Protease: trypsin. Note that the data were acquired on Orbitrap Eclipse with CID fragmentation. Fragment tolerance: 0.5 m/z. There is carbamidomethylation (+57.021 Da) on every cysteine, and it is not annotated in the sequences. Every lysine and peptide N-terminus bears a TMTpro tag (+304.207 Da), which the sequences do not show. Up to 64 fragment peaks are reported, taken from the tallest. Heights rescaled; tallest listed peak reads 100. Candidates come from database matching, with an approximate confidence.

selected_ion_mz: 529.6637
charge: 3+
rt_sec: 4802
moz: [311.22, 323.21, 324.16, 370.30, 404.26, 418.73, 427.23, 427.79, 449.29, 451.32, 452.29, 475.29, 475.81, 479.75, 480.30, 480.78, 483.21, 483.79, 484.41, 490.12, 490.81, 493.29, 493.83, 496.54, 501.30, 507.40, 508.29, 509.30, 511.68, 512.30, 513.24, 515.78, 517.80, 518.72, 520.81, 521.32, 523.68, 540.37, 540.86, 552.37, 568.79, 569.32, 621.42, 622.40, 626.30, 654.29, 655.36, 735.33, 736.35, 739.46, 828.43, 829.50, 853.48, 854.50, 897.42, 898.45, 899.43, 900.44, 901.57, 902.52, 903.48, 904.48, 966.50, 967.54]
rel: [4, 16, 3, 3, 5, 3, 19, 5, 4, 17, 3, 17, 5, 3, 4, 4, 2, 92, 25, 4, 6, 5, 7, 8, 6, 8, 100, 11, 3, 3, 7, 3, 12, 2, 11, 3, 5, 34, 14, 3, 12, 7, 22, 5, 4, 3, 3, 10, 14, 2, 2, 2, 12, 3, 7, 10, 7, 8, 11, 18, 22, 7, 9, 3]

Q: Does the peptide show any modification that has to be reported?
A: None.

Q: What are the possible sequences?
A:
1. SYALNLIGK [99%]

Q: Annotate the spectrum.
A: 427.23 b5++, 451.32 y1+, 452.29 y1+ M+1, 483.79 b6++, 508.29 y2+, 509.30 y2+ M+1, 540.37 b7++, 568.79 b8++, 621.42 y3+, 622.40 y3+ M+1, 626.30 b3+, 739.46 b4+, 853.48 b5+, 854.50 b5+ M+1, 966.50 b6+, 967.54 b6+ M+1

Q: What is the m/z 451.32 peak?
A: You are looking at y1+ at m/z 451.32, which corresponds to the last residue (K), charge 1+.